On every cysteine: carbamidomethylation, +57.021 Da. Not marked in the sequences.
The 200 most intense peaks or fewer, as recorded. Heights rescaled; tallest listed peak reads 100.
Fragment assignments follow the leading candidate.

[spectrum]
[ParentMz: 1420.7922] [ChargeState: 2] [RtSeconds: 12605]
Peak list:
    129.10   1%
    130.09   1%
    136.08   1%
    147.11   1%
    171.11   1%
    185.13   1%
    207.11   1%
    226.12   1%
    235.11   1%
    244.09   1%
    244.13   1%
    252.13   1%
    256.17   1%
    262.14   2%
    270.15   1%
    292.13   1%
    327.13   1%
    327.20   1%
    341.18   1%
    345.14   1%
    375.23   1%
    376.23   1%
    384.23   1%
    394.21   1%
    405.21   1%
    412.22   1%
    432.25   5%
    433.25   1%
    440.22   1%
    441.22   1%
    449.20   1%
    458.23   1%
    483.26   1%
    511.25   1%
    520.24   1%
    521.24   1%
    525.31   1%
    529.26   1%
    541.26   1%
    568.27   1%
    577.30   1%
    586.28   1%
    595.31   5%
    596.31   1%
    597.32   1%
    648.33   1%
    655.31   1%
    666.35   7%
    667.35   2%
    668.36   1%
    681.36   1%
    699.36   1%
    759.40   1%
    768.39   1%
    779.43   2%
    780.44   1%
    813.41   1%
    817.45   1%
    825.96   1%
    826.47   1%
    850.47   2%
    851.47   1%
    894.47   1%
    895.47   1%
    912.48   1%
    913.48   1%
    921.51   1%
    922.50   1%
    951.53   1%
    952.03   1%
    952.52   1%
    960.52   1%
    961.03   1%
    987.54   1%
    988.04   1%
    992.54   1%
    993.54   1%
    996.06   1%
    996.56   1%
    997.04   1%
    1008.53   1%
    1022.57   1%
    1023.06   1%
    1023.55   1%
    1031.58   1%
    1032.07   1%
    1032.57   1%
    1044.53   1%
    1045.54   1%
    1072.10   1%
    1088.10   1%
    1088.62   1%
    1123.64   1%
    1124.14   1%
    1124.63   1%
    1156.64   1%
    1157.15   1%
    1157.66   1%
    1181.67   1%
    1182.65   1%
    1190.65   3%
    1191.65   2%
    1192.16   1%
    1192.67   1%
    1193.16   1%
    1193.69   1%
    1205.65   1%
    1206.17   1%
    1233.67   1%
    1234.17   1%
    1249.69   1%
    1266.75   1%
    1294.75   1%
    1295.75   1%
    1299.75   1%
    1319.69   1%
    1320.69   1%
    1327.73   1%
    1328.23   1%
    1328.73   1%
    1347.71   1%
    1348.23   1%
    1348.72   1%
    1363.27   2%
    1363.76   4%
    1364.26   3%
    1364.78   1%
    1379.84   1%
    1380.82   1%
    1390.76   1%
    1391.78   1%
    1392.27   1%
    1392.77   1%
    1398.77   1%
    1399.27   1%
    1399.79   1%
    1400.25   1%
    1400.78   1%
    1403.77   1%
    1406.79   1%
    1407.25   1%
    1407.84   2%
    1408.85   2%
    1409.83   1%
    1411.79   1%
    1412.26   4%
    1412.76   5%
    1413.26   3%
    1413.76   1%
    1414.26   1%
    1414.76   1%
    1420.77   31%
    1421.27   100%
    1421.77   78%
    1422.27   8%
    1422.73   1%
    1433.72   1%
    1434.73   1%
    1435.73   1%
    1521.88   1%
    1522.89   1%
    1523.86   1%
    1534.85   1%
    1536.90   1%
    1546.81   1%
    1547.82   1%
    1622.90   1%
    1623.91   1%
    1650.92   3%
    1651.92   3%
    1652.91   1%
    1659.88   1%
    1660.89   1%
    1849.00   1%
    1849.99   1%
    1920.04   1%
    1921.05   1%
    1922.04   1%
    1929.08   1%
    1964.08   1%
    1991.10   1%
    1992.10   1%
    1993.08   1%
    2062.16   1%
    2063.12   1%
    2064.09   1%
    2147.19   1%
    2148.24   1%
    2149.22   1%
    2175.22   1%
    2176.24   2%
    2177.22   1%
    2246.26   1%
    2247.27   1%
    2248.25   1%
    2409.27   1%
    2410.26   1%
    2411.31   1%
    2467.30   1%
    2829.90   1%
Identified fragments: 666.35 = y6, 432.25 = y4, 595.31 = y5, 1412.76 = parent-NH3^2+ isotope, 1412.26 = parent-NH3^2+, 1651.92 = b16 isotope, 1650.92 = b16, 1413.26 = parent-NH3^2+ 2nd isotope, 1190.65 = y12, 262.14 = y2, 779.43 = y7, 667.35 = y6 isotope, 1407.84 = b14, 1191.65 = y12 isotope, 2176.24 = b22 isotope, 850.47 = y8, 1408.85 = b14 isotope, 1363.27 = y27^2+, 596.31 = y5 isotope, 921.51 = y9, 2247.27 = b23 isotope, 375.23 = y3, 1032.07 = b21^2+ isotope, 433.25 = y4 isotope, 1521.88 = b15, 412.22 = int PTAAA, 1652.91 = b16 2nd isotope, 2177.22 = b22 2nd isotope, 2175.22 = b22, 327.13 = b4-H2O, 147.11 = y1, 1522.89 = b15 isotope, 440.22 = b5-H2O, 780.44 = y7 isotope, 1031.58 = b21^2+, 1992.10 = b20 isotope, 996.56 = b20^2+ isotope, 851.47 = y8 isotope, 1181.67 = b12, 1411.79 = parent-H2O^2+, 345.14 = b4, 1413.76 = parent-NH3^2+ 3rd isotope, 449.20 = int YGLD, 1294.75 = b13, 1433.72 = y14, 341.18 = int PTAA, 1434.73 = y14 isotope, 1921.05 = b19 isotope, 1157.15 = y22^2+ isotope, 1991.10 = b20, 2246.26 = b23, 2062.16 = b21, 996.06 = b20^2+, 1319.69 = y13, 992.54 = y10, 1023.06 = b21-NH3^2+, 292.13 = int AYG, 952.03 = b19-NH3^2+, 130.09 = y1-NH3, 129.10 = y1-H2O, 1295.75 = b13 isotope, 1546.81 = y15, 1124.14 = b23^2+ isotope, 511.25 = b6-H2O, 912.48 = b10, 1320.69 = y13 isotope, 525.31 = int PTAAAI, 1157.66 = y22^2+ 2nd isotope, 825.96 = b16^2+, 252.13 = int PTA-H2O, 1328.73 = y26^2+ 2nd isotope, 1920.04 = b19, 993.54 = y10 isotope, 1032.57 = b21^2+ 2nd isotope, 568.27 = b7-H2O, 529.26 = b6, 826.47 = b16^2+ isotope, 1328.23 = y26^2+ isotope, 244.13 = y2-H2O, 987.54 = b20-NH3^2+, 270.15 = int PTA, 586.28 = b7, 136.08 = imm(Y), 577.30 = y5-H2O, 244.09 = b3, 952.52 = b19-NH3^2+ isotope, 376.23 = y3 isotope, 1156.64 = y22^2+, 235.11 = int AY, 988.04 = b20-NH3^2+ isotope, 597.32 = y5 2nd isotope, 1849.99 = b18 isotope, 699.36 = b8, 1266.75 = a13, 458.23 = b5, 668.36 = y6 2nd isotope, 1088.10 = b22^2+, 1234.17 = b25^2+ isotope, 951.53 = b19-H2O^2+, 1123.64 = b23^2+, 894.47 = b10-H2O, 1547.82 = y15 isotope, 441.22 = b5-H2O isotope, 1022.57 = b21-H2O^2+, 1233.67 = b25^2+, 1660.89 = y16 isotope, 171.11 = int GL, 681.36 = b8-H2O, 1327.73 = y26^2+, 1008.53 = b11-NH3, 327.20 = int LNV, 207.11 = int AY-CO, 1849.00 = b18, 817.45 = b16-NH3^2+, 1929.08 = y18, 405.21 = int IAYG, 648.33 = y6-H2O, 384.23 = int GLNV, 256.17 = int AAI, 185.13 = int IA, 895.47 = b10-H2O isotope, 960.52 = b19^2+, 813.41 = b9, 1659.88 = y16, 913.48 = b10 isotope, 1379.84 = a14, 1435.73 = y14 2nd isotope
Plausible peptides:
1. DAGTIAGLNVLRIINEPTAAAIAYGLDK	99%
Modified residues: none | Elemental formula: C126H210N34O40 | Error: +9.0 ppm | Taxon: Homo sapiens | Order not shown by the fragments: L11-R12, P17-T18

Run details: Taxonomy: Homo sapiens. Sample details: method: Q Exactive, LC-MS/MS. Proteins were subjected to digestion with trypsin. Fragment ions were generated by HCD.